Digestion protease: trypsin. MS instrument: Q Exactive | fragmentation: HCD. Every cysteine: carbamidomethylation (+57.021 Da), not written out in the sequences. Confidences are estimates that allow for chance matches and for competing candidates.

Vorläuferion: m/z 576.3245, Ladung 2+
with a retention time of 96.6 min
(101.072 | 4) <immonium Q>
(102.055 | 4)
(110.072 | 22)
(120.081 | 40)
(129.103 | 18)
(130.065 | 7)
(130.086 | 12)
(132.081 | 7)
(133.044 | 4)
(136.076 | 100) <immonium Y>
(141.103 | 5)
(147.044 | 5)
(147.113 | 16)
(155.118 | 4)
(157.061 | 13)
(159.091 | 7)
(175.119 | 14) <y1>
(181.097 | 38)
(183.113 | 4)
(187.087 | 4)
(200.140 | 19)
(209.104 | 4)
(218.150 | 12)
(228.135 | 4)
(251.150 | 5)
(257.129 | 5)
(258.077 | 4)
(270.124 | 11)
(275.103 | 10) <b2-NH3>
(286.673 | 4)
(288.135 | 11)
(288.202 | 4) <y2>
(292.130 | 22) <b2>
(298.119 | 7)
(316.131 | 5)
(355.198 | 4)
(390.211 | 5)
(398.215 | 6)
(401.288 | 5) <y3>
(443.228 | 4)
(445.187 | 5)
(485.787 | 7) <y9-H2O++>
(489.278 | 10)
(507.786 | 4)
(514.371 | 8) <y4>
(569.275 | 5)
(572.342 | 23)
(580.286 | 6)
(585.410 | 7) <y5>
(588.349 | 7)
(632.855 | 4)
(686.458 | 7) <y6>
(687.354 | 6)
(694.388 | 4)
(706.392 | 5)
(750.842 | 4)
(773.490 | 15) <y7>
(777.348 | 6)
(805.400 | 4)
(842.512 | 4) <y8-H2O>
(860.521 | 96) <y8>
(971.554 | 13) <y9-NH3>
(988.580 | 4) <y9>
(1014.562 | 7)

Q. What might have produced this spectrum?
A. YQSSTALLLR
Certainty: firm, 99%